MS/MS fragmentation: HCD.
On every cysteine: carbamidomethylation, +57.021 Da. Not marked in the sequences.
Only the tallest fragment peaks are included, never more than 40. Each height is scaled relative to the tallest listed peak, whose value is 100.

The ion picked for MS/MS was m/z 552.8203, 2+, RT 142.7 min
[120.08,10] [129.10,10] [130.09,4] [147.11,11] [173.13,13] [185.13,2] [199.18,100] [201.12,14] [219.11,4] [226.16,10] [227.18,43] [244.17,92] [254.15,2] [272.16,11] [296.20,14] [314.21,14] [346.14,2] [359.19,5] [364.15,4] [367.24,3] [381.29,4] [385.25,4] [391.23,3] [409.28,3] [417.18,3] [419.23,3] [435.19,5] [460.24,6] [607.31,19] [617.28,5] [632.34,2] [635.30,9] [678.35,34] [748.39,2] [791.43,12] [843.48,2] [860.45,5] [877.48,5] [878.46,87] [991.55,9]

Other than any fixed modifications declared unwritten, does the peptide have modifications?
Modifications to report: none.

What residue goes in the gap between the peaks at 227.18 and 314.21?
It works out to 87.03, which fits serine (S) (residue mass 87.03).

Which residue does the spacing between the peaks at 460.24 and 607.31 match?
The residue matching the gap of 147.07 is phenylalanine (F), residue mass 147.07.

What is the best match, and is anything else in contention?
LLSLAFTDPK - 99%

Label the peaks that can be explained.
y1+ 147.11 | y2+ 244.17 | y3+ 359.19 | y4+ 460.24 | y5+ 607.31 | y6+ 678.35 | y7+ 791.43 | y8+ 878.46 | y9+ 991.55 | b2+ 227.18 | b3+ 314.21 | y1-H2O+ 129.10 | y1-NH3+ 130.09 | y2-H2O+ 226.16 | y8-H2O+ 860.45 | b3-H2O+ 296.20 | b4-H2O+ 409.28 | a2+ 199.18 | internal LS-CO 173.13 | internal LA 185.13 | internal LS 201.12 | internal AF 219.11 | internal SLA-H2O 254.15 | internal SLA 272.16 | internal FTD-H2O 346.14 | internal FTD 364.15 | internal LSLA 385.25 | internal SLAF 419.23 | internal AFTD 435.19 | immonium F 120.08

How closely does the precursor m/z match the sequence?
A theoretical m/z of 552.8186 puts the error at +3.1 ppm.

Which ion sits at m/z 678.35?
The signal at m/z 678.35 corresponds to y6+, namely the last 6 residues (AFTDPK), charge 1+.

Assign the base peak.
The peak at m/z 199.18 comes from a2+, that is, the first 2 residues (LL), charge 1+, minus CO.

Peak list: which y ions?
y1, y2, y3, y4, y5, y6, y7, y8 and y9.